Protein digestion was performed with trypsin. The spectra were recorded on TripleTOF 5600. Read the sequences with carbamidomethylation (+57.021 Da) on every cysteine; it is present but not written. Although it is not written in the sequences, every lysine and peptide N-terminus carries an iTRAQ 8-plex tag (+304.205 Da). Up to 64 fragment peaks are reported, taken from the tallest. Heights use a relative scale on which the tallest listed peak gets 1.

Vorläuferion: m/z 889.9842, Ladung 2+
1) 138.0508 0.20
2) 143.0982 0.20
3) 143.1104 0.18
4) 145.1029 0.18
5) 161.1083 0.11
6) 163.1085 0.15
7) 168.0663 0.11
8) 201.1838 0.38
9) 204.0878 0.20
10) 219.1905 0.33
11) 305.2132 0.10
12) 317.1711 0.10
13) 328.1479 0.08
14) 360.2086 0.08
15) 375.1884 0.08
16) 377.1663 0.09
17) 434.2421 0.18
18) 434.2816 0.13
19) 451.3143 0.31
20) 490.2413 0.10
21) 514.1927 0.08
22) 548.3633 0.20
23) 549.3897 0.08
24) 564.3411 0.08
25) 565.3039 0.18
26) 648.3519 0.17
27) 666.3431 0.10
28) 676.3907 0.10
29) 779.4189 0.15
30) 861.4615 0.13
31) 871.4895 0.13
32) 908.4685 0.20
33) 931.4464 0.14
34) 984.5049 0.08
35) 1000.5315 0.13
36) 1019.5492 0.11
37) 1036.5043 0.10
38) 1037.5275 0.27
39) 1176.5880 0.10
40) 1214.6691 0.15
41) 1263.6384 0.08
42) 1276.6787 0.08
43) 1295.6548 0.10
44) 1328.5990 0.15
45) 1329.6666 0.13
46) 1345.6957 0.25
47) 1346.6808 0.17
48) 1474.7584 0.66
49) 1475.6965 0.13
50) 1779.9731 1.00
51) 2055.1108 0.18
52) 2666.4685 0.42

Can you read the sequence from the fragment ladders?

The precursor at m/z 889.9842, charge 2+, has a neutral mass of 1777.954 Da.

Stepping through the y ions from the C-terminus, beginning from water plus a proton (19.018):
y1 451.3143: +432.2965 = K(+304.21)
y? 871.4895: +420.1752 = residues left unassigned
y? 1000.5315: +129.0420 = E
y? 1214.6691: +214.1376 = a gap that may be L/I + T (this step gives no order)
y? 1345.6957: +131.0266 = M
Subtracting the last y ion from MH+: 433.27 = E with the terminal +304.21

For the b series, read from the N-terminus and start from a proton (1.007):
b2 565.3039: +564.2966 = a gap that may be E + M, after taking off the terminal +304.21 (this step gives no order)
b3 666.3431: +101.0392 = T
b4 779.4189: +113.0758 = L/I
b5 908.4685: +129.0496 = E
b6 1037.5275: +129.0590 = E
From the end of the b ladder to the whole peptide (MH+, less water): 723.42 = residues left unassigned

From b 1037.5275, y 451.3143 and the neutral mass: 291.13 = a gap that may be Q + Y (this step gives no order)

Sequence with mass gaps: EMTLEE[gap 291.13]K. Mass does not tell L from I, so L stands for either.

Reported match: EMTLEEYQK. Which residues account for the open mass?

YQ weighs 291.122, for the gap of 291.13.
Peptide mass: 1777.938 Da (calculated).

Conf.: very high
Identified fragments: [(451.31, "y1"), (871.49, "y4"), (1000.53, "y5"), (1214.67, "y7"), (1345.70, "y8"), (565.30, "b2"), (666.34, "b3"), (779.42, "b4"), (908.47, "b5"), (1037.53, "b6"), (305.21, "whole tag")]